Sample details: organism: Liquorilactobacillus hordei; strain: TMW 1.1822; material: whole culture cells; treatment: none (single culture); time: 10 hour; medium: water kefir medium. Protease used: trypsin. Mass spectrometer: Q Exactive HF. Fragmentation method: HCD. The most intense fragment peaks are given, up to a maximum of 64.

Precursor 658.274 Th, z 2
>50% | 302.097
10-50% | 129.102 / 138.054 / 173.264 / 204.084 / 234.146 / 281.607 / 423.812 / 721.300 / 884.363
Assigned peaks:
234.146  y2+
721.300  y7+
884.363  y8+
129.102  y1-H2O+
302.097  int. DEG
First choice: MGDKYADEGDSK
ID confidence: 90%
PTMs: none; Calculated monoisotopic mass: 1314.5398 Da; Share of listed intensity explained: 70%; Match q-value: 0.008; Protein match: PTS sugar transporter (BSQ49_12360, A0A3S6QSL3); Order taken from the database: M1-K4, A6-D10, S11-K12